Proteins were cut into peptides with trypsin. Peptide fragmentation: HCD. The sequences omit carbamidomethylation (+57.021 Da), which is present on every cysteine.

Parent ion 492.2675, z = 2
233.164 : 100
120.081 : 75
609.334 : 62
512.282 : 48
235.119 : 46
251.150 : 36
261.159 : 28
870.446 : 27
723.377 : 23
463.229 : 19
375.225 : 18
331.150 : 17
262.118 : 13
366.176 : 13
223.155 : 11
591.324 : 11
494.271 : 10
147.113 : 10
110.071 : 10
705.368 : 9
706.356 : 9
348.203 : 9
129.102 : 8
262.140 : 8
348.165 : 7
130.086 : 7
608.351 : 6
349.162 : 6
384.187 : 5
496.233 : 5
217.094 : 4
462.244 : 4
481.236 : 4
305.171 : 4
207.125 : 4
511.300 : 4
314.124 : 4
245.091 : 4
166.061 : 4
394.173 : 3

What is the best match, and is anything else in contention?
IFNPHLN[+0.9840]K
Probability correct: 0.99

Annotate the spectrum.
147.113 (y1) | 262.140 (y2) | 375.225 (y3) | 512.282 (y4) | 609.334 (y5) | 305.171 (y5++) | 723.377 (y6) | 870.446 (y7) | 261.159 (b2) | 129.102 (y1-H2O) | 130.086 (y1-NH3) | 494.271 (y4-H2O) | 706.356 (y6-NH3) | 705.368 (b6-NH3) | 233.164 (a2) | 207.125 (int(PH-CO)) | 223.155 (int(HL-CO)) | 235.119 (int(PH)) | 251.150 (int(HL)) | 262.118 (int(FN)) | 348.203 (int(PHL)) | 349.162 (int(NPH)) | 366.176 (int(HLN[+0.9840])) | 462.244 (int(NPHL)) | 463.229 (int(PHLN[+0.9840])) | 496.233 (int(FNPH)) | 110.071 (H immonium) | 120.081 (F immonium)

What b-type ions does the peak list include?
b2.

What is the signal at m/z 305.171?
m/z 305.171 is assigned as y5++, that is, the last 5 residues (PHLNK), charge 2+.

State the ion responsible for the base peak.
For m/z 233.164, the assignment is a2: the first 2 residues (IF), charge 1+, minus CO.

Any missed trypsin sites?
No missed cleavages.